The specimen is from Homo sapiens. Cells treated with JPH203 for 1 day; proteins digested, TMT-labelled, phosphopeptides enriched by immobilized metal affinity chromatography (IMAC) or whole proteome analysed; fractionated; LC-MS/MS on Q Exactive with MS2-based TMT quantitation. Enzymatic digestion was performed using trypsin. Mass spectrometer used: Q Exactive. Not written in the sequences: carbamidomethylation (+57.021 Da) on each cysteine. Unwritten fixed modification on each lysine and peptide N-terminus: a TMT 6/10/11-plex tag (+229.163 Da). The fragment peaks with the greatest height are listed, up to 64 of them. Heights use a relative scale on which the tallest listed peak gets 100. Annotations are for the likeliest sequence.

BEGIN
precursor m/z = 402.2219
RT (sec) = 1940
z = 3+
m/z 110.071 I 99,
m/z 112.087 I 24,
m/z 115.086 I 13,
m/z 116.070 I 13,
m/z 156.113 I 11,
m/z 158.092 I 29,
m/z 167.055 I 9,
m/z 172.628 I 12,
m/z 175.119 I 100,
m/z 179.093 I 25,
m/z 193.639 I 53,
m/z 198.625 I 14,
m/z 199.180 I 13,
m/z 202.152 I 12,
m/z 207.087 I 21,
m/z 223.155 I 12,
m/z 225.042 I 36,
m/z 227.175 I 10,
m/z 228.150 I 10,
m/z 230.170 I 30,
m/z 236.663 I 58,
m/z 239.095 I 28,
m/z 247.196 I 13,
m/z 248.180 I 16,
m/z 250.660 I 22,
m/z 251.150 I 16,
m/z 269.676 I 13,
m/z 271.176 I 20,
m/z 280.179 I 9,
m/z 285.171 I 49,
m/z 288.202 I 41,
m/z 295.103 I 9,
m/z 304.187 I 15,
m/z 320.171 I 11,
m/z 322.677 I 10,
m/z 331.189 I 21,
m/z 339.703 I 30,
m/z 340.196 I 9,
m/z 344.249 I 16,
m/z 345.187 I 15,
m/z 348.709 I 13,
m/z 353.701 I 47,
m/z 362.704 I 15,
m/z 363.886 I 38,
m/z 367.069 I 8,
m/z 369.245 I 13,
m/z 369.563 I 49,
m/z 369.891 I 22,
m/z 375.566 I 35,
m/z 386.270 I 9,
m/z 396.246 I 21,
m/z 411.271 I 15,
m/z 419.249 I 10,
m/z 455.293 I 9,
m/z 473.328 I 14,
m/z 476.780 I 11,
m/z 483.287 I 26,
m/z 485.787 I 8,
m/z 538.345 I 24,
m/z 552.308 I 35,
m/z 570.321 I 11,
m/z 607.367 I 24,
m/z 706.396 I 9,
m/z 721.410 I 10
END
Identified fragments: 110.071 [immonium H], 112.087 [immonium R-NH3], 158.092 [y1-NH3], 175.119 [y1], 193.639 [b1(2+)], 199.180 [LL-CO internal], 223.155 [HL-CO internal], 227.175 [LL internal], 230.170 [intact tag], 250.660 [b2(2+)], 251.150 [HL internal], 269.676 [y4(2+)], 271.176 [y2-NH3], 285.171 [b3-H3PO4(2+)], 288.202 [y2], 304.187 [y5-H3PO4(2+)], 353.701 [b4-H3PO4(2+)], 369.563 [precursor-H3PO4(3+)], 386.270 [b1], 483.287 [b2-NH3], 538.345 [y4], 607.367 [y5-H3PO4], 706.396 [b4-H3PO4], 721.410 [y6-H3PO4]
Best hit: RNS[Phospho]HLLR [0.99]
Mods: phosphorylation on S3
Molecular formula: C45[13C]4H87N17[15N]O15P
Backbone bonds with an ion: 5 of 6
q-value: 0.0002
Residues the ladder does not order: H4-L5